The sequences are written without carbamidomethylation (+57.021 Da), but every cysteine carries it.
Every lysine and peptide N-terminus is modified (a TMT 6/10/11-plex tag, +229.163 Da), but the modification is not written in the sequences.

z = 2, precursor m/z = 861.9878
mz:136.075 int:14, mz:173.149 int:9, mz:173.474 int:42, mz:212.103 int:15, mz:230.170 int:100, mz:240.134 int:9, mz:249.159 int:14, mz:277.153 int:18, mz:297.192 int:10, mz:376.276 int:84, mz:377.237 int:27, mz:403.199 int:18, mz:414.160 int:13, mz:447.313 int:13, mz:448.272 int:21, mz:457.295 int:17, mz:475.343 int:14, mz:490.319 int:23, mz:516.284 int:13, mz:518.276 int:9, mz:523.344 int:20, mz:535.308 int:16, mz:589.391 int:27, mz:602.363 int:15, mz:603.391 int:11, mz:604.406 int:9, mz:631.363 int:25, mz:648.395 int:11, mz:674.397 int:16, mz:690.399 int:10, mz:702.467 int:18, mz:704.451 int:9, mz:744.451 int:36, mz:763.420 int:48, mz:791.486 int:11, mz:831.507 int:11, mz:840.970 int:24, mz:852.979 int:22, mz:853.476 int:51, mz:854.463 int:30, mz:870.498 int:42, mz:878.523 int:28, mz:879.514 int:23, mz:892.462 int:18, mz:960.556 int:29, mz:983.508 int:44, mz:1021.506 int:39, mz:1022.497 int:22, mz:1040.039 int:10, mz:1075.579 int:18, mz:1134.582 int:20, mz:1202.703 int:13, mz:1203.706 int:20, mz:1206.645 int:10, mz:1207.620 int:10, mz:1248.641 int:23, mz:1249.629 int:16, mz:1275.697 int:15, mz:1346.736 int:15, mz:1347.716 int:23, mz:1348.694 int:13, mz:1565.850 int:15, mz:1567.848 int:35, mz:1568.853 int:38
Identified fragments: 376.28: y1, 475.34: y2, 589.39: y3, 702.47: y4, 831.51: y5, 960.56: y6, 1075.58: y7, 1275.70: y9, 1346.74: y10, 377.24: b1, 448.27: b2, 535.31: b3, 648.40: b4, 763.42: b5, 892.46: b6, 1021.51: b7, 1134.58: b8, 1248.64: b9, 1347.72: b10, 852.98: precursor-H2O++, 853.48: precursor-NH3++, 230.17: cleaved tag
Candidate: FASLDEEINVK
Match probability: 99%
Alternatives: none
Modifications: only the fixed ones | Chemical formula: C72[13C]8H129N15[15N]2O24 | Theoretical neutral mass: 1721.9605 Da | Bonds covered: 10 of 10 | Species: Chlamydomonas reinhardtii

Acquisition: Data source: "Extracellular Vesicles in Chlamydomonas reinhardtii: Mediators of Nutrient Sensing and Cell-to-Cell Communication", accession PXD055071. Organism: Chlamydomonas reinhardtii. The sample: material: extracellular vesicles from culture medium. The protease here was trypsin. Fragment spectra were generated by HCD and measured on Orbitrap Fusion.